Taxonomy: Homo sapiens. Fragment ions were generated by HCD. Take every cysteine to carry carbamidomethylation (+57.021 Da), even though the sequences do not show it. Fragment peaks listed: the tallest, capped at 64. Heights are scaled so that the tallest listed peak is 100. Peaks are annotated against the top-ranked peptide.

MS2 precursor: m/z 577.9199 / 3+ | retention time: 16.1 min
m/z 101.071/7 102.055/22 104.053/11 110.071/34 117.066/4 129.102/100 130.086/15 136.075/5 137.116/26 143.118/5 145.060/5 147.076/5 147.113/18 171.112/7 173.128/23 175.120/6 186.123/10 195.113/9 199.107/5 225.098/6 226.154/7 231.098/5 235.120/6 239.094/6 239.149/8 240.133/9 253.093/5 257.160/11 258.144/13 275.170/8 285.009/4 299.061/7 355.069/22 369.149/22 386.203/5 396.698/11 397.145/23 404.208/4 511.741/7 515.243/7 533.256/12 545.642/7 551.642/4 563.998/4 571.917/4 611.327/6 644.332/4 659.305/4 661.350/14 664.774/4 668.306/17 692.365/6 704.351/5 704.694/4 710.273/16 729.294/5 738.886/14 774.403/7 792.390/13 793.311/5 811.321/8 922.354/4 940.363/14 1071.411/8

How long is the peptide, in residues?
Number of residues: 15.

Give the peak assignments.
147.113 is y1 +K, 275.170 is y2 +Q, 404.208 is y3 +E, 533.256 is y4 +E, 661.350 is y5 +K, 792.390 is y6 +M, 396.698 is y6^2, 511.741 is y8^2 +TE, 668.306 is y11^2 +PTD, 145.060 is b2 +SG, 397.145 is b4 +DH, 710.273 is b7 +PTD, 811.321 is b8 +T, 940.363 is b9 +E, 1071.411 is b10 +M, 664.774 is b12^2 +KE, 729.294 is b13^2 +E, 129.102 is y1-H2O, 130.086 is y1-NH3, 257.160 is y2-H2O, 258.144 is y2-NH3, 386.203 is y3-H2O, 515.243 is y4-H2O, 659.305 is y11-H2O^2, 922.354 is b9-H2O, 117.066 is a2, 369.149 is a4, 571.917 is prec-H2O^3, 171.112 is int PT-CO, 199.107 is int PT, 225.098 is int DH-CO, 231.098 is int TE, 235.120 is int HP, 253.093 is int DH, 101.071 is immonium Q, 102.055 is immonium E, 104.053 is immonium M, 110.071 is immonium H

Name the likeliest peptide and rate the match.
SGDHPTDTEMKEEQK
Match confidence: almost certain, 99%

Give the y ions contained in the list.
y1, y2, y3, y4, y5, y6, y8 and y11.